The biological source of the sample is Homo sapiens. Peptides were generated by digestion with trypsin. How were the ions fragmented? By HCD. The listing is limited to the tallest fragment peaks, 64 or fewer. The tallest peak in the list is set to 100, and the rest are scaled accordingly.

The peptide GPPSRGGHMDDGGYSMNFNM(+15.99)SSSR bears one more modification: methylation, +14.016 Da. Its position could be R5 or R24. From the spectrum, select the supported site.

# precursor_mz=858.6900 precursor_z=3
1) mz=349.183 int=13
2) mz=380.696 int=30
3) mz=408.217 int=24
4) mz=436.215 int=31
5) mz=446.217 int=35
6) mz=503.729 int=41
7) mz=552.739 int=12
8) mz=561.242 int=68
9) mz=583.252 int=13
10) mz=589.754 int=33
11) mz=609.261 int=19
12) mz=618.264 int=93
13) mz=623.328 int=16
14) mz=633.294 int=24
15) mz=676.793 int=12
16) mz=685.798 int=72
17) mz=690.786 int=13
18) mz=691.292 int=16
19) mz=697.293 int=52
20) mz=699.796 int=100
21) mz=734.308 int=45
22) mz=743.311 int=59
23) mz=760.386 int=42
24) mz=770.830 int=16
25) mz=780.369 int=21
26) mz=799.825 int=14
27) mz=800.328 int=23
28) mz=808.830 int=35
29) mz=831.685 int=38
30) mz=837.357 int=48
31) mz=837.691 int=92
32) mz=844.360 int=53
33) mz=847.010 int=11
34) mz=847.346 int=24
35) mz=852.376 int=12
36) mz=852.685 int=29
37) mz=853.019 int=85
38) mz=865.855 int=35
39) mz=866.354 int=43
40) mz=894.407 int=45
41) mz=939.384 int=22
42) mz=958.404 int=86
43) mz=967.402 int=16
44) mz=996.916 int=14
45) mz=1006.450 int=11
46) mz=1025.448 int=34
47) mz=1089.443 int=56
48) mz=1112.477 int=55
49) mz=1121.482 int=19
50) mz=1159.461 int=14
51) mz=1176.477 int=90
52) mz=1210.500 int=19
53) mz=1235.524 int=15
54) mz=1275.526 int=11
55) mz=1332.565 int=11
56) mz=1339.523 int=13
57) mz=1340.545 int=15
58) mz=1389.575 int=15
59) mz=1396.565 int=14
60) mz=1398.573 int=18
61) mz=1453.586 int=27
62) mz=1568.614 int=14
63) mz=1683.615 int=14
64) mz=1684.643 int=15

b13++ at 618.264, b14++ at 699.796 and y10 at 1176.477: consistent with R5, not with R24. Modified at R5: GPPSR(+14.02)GGHMDDGGYSMNFNM(+15.99)SSSR.

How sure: very high, 99%
Annotation:
  349.183 y3
  436.215 y4
  583.252 y5
  697.293 y6
  844.360 y7
  958.404 y8
  1089.443 y9
  1176.477 y10
  1396.565 y12
  1453.586 y13
  1568.614 y14
  1210.500 y22++
  623.328 b7
  760.386 b8
  380.696 b8++
  446.217 b9++
  1006.450 b10
  503.729 b10++
  1121.482 b11
  561.242 b11++
  589.754 b12++
  1235.524 b13
  618.264 b13++
  1398.573 b14
  699.796 b14++
  743.311 b15++
  808.830 b16++
  865.855 b17++
  939.384 b18++
  633.294 y6-CH4SO
  780.369 y7-CH4SO
  894.407 y8-CH4SO
  1025.448 y9-CH4SO
  1112.477 y10-CH4SO
  1159.461 y10-NH3
  1332.565 y12-CH4SO
  609.261 b13-H2O++
  690.786 b14-H2O++
  734.308 b15-H2O++
  799.825 b16-H2O++
  800.328 b16-NH3++
  837.357 precursor-CH4SO+++
  852.685 precursor-H2O+++
  853.019 precursor-NH3+++
  691.292 b14-H2O++ 13C
  837.691 precursor-CH4SO+++ 13C
  866.354 b17++ 13C